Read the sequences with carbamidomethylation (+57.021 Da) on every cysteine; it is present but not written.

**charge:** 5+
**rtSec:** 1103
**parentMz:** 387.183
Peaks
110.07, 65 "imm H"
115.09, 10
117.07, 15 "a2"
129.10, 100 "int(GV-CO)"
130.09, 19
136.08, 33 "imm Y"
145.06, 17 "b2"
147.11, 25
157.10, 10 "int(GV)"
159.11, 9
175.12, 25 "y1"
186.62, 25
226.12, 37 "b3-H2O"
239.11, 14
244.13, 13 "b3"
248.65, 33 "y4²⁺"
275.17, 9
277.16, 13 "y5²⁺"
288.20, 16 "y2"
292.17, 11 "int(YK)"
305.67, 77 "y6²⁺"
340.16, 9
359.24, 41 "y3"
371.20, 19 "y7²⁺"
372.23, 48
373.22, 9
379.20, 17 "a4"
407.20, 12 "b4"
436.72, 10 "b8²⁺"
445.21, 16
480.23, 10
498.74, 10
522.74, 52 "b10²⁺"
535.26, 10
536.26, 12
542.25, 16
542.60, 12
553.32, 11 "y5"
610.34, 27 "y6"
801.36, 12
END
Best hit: SGVYKHEAGDM(ox)MGGHAIR
Chance of being right: 75%
Alternatives: SGVYKHEAGDMM(ox)GGHAIR (prob. 25%)
Protein's organism: Mus musculus

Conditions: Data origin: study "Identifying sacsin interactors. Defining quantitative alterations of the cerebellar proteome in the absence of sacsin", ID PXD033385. The study's record names Homo sapiens and Mus musculus. Recorded for this sample: strain: C57BL/6; material: cerebellum; genotype: wild type; extract: whole tissue lysate (8 M urea); method: Orbitrap Exploris 480. Digested with trypsin. The fragmentation method was HCD.